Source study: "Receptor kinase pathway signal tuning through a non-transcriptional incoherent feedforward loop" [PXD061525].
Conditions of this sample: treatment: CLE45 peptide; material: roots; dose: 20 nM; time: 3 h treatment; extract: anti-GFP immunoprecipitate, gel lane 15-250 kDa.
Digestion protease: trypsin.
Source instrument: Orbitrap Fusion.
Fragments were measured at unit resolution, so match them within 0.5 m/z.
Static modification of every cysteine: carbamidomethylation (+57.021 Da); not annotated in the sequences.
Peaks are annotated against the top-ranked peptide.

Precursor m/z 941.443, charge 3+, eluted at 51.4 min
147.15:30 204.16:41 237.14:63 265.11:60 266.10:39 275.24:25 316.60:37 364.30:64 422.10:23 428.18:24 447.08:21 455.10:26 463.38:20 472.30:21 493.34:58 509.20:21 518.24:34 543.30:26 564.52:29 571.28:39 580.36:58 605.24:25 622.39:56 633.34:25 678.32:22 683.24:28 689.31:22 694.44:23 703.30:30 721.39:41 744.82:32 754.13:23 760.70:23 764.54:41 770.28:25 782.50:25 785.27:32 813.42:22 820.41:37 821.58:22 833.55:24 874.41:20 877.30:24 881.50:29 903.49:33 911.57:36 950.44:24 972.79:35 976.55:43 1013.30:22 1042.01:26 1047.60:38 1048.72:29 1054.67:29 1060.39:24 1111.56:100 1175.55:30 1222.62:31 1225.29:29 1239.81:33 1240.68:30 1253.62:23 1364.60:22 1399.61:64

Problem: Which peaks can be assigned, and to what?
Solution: 147.15 (y1 +K), 204.16 (y2 +G), 275.24 (y3 +A), 493.34 (y5 +AF), 622.39 (y6 +E), 721.39 (y7 +V), 820.41 (y8 +V), 1054.67 (y10 +SM[+15.9949]), 1111.56 (y11 +G), 1239.81 (y12 +Q), 1399.61 (y13 +C), 265.11 (b2 +TY), 364.30 (b3 +V), 782.50 (b7), 881.50 (b8 +V), 605.24 (y6-NH3), 950.44 (y9-NH3), 1222.62 (y12-NH3), 237.14 (a2), 821.58 (y8 13C), 1240.68 (y12 13C)

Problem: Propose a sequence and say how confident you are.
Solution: {"TYVLSFAVGDANNACQGSM[+15.9949]VVEAFAGK": "99%"}

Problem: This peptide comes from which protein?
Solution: BIIDXI-like protein At5g11420 (At5g11420, Q9LYE7), residues 276 to 302 (not unique: other genes encoding it, 1).